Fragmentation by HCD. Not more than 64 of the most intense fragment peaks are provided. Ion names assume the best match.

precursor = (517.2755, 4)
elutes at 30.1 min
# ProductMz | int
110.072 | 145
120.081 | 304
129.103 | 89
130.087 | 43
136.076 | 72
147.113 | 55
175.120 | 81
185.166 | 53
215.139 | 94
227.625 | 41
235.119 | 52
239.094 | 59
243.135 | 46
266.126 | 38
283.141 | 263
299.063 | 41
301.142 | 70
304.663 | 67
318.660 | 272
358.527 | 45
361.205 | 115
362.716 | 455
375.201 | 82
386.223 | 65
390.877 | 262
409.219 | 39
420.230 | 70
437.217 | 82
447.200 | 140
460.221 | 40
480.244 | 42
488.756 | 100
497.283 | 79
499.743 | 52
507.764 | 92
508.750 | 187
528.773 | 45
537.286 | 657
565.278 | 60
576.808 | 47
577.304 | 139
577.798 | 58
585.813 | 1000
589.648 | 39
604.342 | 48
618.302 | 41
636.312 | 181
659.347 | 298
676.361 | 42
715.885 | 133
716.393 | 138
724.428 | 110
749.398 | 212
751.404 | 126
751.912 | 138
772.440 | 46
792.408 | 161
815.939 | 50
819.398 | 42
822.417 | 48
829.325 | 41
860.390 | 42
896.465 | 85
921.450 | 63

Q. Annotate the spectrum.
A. {"y1 +R": 175.120, "y4 +PQP": 497.283, "y6 +AR": 724.428, "y6++": 362.716, "y7++ +D": 420.230, "y8++ +H": 488.756, "y9++ +P": 537.286, "y9+++": 358.527, "y10++ +P": 585.813, "y10+++": 390.877, "y11++ +F": 659.347, "y12++ +L": 715.885, "y13++ +A": 751.404, "y15+++ +HQ": 589.648, "b4": 437.217, "b5 +Q": 565.278, "b5++": 283.141, "b6 +A": 636.312, "b6++": 318.660, "b7 +L": 749.398, "b7++": 375.201, "b8 +F": 896.465, "y8-NH3++": 480.244, "y9-NH3++": 528.773, "y10-H2O++": 576.808, "y10-NH3++": 577.304, "b6-H2O": 618.302, "a4": 409.219, "internal PH": 235.119, "internal HQ": 266.126, "internal PPHD": 447.200, "immonium H": 110.072, "immonium F": 120.081, "y12++ iso1": 716.393, "y13++ iso1": 751.912}

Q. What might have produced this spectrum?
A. PTTHQALFPPHDARPQPR
Est. probability: 99%
Other candidates: -

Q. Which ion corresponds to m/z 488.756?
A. m/z 488.756, ion y8++, the last 8 residues (HDARPQPR), charge 2+.

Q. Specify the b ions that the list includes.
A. b4, b5, b6, b7 and b8.

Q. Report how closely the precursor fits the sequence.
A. The m/z calculates to 517.2724, so the error is +5.9 ppm.